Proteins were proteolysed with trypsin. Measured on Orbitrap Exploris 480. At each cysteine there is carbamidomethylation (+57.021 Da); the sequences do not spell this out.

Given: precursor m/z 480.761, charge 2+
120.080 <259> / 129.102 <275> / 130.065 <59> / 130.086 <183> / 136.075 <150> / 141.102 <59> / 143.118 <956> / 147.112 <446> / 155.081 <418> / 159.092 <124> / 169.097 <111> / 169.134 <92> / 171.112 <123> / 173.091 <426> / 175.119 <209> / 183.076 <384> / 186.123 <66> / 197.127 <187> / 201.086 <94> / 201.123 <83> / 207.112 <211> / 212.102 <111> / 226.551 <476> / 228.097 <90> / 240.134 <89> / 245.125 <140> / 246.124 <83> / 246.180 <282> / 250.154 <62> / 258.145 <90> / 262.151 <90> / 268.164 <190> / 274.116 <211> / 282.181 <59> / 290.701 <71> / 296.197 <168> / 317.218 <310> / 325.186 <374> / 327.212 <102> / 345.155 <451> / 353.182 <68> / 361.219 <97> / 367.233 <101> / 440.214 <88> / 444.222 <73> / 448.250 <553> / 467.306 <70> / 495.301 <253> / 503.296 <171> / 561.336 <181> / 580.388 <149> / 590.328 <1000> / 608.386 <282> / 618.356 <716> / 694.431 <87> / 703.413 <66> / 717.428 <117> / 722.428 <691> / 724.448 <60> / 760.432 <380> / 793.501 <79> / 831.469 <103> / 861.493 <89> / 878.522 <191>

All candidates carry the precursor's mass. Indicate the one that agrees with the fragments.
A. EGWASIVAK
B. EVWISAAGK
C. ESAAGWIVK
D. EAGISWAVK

(D)

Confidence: very high, 99%
Fragment matches:
ion	m/z
y5	590.328
internal SWA	345.155
y1	147.112
a2	173.091
b2-H2O	183.076
y7	760.432
y3	317.218
y2	246.180
y1-H2O	129.102
y1-NH3	130.086
y4	503.296
immonium W	159.092
y8	831.469
b2	201.086
internal GIS	258.145
internal GIS-H2O	240.134
b5-H2O	440.214
internal GISW	444.222
b4-H2O	353.182
y6	703.413